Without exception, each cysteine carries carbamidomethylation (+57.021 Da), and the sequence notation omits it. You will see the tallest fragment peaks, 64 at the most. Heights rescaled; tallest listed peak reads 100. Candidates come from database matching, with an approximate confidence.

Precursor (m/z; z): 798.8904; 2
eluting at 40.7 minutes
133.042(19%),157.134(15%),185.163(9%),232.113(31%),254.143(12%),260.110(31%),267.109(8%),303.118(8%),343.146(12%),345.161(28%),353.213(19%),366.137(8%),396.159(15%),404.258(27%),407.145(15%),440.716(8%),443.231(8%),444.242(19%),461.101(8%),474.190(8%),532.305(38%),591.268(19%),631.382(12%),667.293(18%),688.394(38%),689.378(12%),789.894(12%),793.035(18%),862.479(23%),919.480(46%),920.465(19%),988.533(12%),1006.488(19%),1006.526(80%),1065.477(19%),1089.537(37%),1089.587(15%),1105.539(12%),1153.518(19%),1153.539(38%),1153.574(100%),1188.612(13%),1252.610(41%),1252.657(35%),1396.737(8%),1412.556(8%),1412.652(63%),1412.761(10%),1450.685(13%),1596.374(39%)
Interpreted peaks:
157.134  a2
232.113  internal-CV-CO
260.110  internal-CV
345.161  b3
404.258  y4
407.145  internal-CVM[Oxidation]
532.305  y5
591.268  b5
631.382  y6
688.394  y7
789.894  prec-H2O++
862.479  y9
919.480  y10
1006.526  y11
1065.477  b11
1153.539  y12
1252.610  y13
1412.652  y14
1450.685  b15
Top candidate: AICVM[Oxidation]SGSSGVQGTVK
Probability correct: 0.99
Calculated monoisotopic mass: 1595.7647 Da; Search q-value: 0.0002; Source protein: Superoxide dismutase [Cu-Zn] (D915_003308, A0A2H1CLW2); Location: 5-20; Organism: Fasciola hepatica

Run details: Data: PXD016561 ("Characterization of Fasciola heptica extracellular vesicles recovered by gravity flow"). The biological source of the sample is Fasciola hepatica. Sample conditions: material: extracellular vesicles from excretory-secretory products; time: adult stage, 5 h culture; extract: gravity flow dialysis isolation. Digested with trypsin.